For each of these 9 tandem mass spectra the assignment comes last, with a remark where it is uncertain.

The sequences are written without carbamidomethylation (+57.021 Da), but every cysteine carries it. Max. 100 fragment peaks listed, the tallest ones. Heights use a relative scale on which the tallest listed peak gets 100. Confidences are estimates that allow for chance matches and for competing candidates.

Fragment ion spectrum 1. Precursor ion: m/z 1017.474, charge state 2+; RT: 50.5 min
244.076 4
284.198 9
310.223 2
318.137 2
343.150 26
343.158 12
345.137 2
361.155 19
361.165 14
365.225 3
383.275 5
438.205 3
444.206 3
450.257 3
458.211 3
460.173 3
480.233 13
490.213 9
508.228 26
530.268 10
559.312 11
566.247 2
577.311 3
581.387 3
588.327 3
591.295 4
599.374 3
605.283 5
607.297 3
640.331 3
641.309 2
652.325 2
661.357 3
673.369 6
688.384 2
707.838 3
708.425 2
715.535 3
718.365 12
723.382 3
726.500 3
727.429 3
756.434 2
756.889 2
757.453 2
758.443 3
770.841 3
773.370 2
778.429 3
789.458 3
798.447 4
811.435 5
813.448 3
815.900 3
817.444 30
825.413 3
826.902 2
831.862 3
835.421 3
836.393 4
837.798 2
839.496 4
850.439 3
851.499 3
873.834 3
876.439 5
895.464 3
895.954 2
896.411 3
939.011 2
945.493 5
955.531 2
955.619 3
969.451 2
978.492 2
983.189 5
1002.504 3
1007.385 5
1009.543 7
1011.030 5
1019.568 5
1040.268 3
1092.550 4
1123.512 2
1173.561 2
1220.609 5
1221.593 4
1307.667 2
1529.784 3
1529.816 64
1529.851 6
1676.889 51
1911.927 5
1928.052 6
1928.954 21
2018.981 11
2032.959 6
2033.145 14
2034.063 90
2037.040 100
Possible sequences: no reliable match

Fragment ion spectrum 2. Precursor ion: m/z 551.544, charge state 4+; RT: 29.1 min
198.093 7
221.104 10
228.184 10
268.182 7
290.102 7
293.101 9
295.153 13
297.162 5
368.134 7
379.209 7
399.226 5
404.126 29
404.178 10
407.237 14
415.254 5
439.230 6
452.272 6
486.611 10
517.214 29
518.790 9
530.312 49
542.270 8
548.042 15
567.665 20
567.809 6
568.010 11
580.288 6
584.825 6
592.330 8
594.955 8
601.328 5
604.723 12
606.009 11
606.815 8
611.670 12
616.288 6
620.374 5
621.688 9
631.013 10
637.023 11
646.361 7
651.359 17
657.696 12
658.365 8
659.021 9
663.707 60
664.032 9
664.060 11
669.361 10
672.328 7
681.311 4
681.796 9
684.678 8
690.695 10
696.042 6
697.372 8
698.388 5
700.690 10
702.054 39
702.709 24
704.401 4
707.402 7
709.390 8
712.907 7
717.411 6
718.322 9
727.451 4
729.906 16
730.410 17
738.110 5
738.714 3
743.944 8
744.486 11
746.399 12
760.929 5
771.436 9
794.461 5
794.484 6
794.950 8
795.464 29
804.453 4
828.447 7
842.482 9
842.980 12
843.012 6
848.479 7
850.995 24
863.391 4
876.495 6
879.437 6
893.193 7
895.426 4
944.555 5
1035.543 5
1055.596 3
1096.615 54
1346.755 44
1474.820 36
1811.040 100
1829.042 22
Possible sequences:
* VDCQLLQHLHSENKLGRR - 0.75
Annotation:
1096.615	y9
1346.755	y11
1474.820	y12
850.995	y14^2+
567.665	y14^3+
1829.042	y15
616.288	b5
842.482	y14-NH3^2+
1811.040	y15-H2O
404.126	internal-DCQ
517.214	internal-DCQL
842.980	y14-NH3^2+ isotope

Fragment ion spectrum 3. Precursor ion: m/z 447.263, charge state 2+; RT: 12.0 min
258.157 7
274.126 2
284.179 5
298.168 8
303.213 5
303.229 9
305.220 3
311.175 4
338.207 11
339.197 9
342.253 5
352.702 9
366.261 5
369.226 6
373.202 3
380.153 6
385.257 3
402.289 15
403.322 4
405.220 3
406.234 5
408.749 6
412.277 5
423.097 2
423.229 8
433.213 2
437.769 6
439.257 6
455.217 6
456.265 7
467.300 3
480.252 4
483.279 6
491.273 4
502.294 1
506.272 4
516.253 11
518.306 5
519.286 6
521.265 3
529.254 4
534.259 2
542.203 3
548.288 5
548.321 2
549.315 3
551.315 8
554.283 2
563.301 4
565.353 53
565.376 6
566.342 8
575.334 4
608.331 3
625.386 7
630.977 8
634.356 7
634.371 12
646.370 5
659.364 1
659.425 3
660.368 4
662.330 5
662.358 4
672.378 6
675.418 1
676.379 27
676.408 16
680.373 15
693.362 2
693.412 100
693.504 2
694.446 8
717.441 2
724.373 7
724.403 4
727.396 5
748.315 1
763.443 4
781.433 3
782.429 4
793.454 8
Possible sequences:
* SLQYVKR - 0.60
Annotation:
303.213	y2
402.289	y3
565.353	y4
693.412	y5
385.257	y3-NH3
548.321	y4-NH3
676.379	y5-NH3
311.175	b3-H2O

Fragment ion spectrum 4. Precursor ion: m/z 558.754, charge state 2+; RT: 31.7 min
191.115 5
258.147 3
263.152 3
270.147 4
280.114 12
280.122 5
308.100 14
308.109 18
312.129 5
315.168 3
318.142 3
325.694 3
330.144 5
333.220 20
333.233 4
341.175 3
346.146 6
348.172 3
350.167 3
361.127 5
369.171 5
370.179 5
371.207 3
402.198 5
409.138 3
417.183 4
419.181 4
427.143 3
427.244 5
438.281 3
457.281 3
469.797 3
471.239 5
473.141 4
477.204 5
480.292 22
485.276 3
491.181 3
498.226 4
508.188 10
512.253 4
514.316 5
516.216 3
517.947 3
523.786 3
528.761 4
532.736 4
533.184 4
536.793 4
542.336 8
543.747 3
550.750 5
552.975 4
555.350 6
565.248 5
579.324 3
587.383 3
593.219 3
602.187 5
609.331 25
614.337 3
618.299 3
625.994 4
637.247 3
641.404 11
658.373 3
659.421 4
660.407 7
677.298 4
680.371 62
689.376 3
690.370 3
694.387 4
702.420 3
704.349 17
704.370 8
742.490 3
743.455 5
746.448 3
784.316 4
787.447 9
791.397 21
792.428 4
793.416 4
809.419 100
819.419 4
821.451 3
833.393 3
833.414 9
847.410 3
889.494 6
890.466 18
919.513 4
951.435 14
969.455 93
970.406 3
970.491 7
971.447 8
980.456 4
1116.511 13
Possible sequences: no peptide assigned

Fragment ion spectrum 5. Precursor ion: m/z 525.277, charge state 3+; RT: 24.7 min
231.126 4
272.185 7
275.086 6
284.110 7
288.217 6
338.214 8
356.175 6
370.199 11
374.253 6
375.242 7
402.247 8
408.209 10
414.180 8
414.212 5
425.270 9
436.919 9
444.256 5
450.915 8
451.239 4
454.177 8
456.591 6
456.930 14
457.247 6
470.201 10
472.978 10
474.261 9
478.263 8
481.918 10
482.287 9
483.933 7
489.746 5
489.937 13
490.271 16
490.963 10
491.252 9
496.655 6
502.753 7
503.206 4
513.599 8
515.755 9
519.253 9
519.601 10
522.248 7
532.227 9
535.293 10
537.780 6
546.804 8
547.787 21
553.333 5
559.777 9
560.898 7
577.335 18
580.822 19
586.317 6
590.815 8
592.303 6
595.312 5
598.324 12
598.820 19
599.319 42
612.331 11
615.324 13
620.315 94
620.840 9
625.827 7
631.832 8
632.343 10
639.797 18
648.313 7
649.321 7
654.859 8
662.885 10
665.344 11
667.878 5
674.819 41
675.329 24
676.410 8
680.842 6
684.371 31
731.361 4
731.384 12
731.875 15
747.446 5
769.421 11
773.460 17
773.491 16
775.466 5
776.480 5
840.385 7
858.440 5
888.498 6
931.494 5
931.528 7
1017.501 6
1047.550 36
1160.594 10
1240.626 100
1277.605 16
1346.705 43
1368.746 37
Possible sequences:
* INWICNPVHKHR - 0.80
Annotation:
577.335	y4
676.410	y5
773.460	y6
444.256	y7^2+
1047.550	y8
580.822	y9^2+
1346.705	y10
414.212	b3
631.832	b10^2+
515.755	y8-NH3^2+
665.344	y10-NH3^2+
519.601	prec-NH3^3+

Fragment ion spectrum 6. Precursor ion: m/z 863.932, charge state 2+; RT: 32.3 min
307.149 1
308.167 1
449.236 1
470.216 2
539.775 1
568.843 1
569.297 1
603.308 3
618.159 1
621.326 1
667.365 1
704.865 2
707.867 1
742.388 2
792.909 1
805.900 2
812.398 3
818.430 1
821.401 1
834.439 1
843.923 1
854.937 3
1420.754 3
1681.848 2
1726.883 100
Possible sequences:
* AATGAFTPDRVAVYCK - 0.45
Annotation:
307.149	y2
792.909	y14^2+
704.865	y12-H2O^2+
854.937	prec-H2O^2+

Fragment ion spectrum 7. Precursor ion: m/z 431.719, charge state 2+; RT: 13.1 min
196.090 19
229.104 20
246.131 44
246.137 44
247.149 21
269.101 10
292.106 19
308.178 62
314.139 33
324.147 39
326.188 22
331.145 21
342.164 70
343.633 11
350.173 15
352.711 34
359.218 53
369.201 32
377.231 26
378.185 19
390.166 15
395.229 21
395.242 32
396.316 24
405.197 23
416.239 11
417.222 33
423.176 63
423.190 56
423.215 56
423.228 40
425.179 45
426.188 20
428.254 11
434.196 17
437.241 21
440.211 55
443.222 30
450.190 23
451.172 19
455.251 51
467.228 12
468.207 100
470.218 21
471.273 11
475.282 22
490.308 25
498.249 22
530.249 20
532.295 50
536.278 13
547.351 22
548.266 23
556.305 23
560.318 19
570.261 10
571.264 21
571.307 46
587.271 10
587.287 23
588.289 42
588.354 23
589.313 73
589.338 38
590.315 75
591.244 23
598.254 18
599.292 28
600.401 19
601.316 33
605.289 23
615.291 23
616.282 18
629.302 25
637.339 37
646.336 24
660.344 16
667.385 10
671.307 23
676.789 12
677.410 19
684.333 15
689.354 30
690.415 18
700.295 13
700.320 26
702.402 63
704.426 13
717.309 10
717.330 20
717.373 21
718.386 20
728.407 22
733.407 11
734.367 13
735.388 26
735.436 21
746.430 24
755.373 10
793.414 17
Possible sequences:
* CLGHFTK - 0.40
Annotation:
395.229	y3
532.295	y4
589.313	y5
702.402	y6
331.145	b3
468.207	b4
571.307	y5-H2O
450.190	b4-H2O
246.131	a2
440.211	a4

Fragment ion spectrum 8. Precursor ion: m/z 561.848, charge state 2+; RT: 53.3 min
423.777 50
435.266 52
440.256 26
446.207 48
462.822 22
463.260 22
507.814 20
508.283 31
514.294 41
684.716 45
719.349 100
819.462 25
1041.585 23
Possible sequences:
* LALHPRFIR - 0.35
Annotation:
435.266	b4

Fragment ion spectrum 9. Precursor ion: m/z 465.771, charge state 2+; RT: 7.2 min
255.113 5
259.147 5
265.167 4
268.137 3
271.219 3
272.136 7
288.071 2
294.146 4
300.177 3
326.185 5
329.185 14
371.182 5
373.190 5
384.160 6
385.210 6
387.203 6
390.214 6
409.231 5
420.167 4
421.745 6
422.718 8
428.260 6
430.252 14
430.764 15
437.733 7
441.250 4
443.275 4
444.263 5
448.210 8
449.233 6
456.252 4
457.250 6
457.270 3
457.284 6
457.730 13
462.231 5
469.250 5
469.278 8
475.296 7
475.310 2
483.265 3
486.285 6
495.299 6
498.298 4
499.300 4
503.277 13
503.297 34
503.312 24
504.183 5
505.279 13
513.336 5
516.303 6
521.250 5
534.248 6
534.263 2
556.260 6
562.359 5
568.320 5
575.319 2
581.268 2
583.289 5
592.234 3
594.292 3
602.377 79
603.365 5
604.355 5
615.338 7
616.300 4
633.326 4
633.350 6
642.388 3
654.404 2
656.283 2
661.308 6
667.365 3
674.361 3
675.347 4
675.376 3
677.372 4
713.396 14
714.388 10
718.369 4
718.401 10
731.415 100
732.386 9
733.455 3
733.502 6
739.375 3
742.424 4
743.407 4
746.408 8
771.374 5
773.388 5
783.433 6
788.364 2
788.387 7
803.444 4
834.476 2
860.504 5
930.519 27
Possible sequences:
* AKEVITNR - 0.90
Annotation:
390.214	y3
503.297	y4
602.377	y5
731.415	y6
430.252	y7^2+
329.185	b3
428.260	b4
642.388	b6
272.136	y2-NH3
373.190	y3-NH3
713.396	y6-H2O
714.388	y6-NH3
421.745	y7-NH3^2+
457.270	prec-NH3^2+

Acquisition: Sample origin: Arabidopsis thaliana. The study seeks proteins that interact with the kinase BSK1 in Arabidopsis. Experimental condition: material: seedlings; time: 10 days; extract: anti-GFP immunoprecipitation. The digesting enzyme was trypsin. These are CID spectra acquired on timsTOF Pro.